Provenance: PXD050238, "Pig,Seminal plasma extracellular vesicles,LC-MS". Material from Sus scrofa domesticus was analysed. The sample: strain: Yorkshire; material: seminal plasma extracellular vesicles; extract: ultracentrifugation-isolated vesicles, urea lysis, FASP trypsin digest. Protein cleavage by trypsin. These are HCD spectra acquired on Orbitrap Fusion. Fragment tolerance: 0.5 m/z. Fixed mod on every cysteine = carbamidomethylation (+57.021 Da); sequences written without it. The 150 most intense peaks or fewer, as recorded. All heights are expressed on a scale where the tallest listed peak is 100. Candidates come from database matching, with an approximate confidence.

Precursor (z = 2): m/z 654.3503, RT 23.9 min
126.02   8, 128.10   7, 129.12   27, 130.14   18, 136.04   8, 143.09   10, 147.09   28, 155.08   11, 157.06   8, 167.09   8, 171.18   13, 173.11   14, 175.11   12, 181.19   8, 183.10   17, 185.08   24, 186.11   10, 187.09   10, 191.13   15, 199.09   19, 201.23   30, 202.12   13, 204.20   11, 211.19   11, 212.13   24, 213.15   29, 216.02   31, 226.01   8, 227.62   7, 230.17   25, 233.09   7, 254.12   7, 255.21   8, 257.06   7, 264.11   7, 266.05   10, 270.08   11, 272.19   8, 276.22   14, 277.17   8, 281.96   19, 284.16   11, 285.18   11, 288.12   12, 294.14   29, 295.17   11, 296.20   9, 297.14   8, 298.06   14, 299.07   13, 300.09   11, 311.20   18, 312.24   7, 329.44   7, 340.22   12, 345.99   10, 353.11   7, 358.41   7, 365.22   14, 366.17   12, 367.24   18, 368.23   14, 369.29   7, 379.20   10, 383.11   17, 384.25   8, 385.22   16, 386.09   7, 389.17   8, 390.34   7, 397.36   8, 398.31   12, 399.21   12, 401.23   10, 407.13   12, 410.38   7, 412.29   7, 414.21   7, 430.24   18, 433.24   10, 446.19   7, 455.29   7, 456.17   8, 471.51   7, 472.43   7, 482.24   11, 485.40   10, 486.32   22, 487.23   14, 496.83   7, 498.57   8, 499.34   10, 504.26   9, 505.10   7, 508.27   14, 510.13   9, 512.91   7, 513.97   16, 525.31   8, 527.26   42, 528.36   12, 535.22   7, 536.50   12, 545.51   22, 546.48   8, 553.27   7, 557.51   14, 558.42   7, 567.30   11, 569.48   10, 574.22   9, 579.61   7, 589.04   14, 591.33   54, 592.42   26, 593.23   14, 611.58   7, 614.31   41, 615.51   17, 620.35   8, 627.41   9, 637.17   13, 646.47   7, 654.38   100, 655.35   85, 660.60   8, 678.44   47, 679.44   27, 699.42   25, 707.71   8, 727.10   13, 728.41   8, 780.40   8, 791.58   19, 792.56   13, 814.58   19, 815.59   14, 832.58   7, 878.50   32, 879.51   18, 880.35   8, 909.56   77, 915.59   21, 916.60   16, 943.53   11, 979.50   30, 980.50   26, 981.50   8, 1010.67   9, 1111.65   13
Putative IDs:
* LSQTSISPSIM[Oxidation]K: high, 99%
Formula: C55H98N14O20S
Organism: Sus scrofa
Observed mass: 1306.686 Da
Peak assignments: y5 (591.33); y6 (678.44); y8 (878.50); y9 (979.50); b2 (201.23); y2 (294.14); y1 (147.09); y6+i (679.44); y1-H2O (129.12); y5+i (592.42); b7-H2O (699.42); y8+i (879.51); b4 (430.24); b3-H2O (311.20); b2-H2O (183.10); a2 (173.11); b4-H2O (412.29)